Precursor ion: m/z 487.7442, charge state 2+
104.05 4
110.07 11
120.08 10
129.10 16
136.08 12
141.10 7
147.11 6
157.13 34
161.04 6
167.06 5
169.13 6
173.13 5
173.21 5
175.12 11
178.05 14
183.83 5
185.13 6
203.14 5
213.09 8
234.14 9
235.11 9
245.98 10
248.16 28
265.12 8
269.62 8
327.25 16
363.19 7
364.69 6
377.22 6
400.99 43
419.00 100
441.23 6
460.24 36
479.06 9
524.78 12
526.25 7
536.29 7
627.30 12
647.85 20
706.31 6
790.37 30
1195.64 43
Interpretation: ALYTYESK (confidence 0.99)
Modifications: none | Monoisotopic mass: 973.4757 Da | Share of listed intensity explained: 23% | Source protein: Nuclear pore complex protein Nup205 (NUP205, Q92621) | Measured neutral mass: 973.474 Da
Peaks accounted for: 157.13 -> a2 | 790.37 -> y6 | 129.10 -> y1-H2O | 627.30 -> y5 | 136.08 -> imm. Y | 234.14 -> y2 | 363.19 -> y3 | 526.25 -> y4 | 185.13 -> b2 | 147.11 -> y1

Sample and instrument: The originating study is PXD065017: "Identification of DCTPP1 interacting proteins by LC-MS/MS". This sample is of Homo sapiens origin. Anti-HA immunoprecipitation from cell lysates with Dynabeads A, SDS-PAGE, in-gel reduction, alkylation and trypsin digestion, C18 StageTip cleanup; nanoLC-MS/MS on Orbitrap, data-dependent HCD, label-free quantification with MaxQuant. Enzyme: trypsin. Mass spectrometer: Orbitrap Eclipse. Charge deconvolution was applied to those fragments whose charge was readable.